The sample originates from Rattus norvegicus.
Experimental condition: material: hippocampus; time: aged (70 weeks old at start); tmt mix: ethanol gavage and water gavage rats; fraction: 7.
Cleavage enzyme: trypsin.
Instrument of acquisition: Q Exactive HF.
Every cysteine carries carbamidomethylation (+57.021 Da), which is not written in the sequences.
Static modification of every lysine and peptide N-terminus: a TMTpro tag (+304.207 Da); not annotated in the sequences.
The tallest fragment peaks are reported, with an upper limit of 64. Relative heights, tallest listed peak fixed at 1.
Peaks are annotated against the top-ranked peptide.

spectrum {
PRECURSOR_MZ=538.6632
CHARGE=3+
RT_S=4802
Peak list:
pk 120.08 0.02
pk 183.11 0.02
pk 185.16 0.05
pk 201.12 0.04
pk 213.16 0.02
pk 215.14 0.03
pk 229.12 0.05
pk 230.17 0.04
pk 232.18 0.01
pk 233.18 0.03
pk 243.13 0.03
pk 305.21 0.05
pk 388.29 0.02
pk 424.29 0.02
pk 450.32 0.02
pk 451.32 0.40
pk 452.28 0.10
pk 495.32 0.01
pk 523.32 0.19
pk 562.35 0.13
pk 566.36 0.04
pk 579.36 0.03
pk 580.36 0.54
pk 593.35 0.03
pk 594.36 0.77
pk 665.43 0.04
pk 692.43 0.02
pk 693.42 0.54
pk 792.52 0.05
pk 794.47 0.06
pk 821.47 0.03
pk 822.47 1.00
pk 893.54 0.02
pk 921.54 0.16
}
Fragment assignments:
120.08: F immonium
185.16: internal VL-CO
201.12: internal VE-CO
213.16: internal VL
215.14: internal LE-CO
229.12: internal VE
243.13: internal LE
305.21: whole tag
424.29: a1
451.32: y1
452.28: b1
495.32: a2
523.32: b2
562.35: y2-H2O
566.36: a3
580.36: y2
594.36: b3
665.43: a4
693.42: b4
792.52: y4
794.47: a5
822.47: b5
893.54: a6
921.54: b6
Candidates:
* FAAVEVLEK | 0.99
Modifications: only the fixed ones; Elemental formula: C63[13C]14H126N12[15N]4O20; Matched intensity: 95%; Bonds covered: 8 of 8; Protein match: Vesicular inhibitory amino acid transporter (Slc32a1, O35458); Observed mass: 1612.968 Da; Residues whose order the peaks leave open: none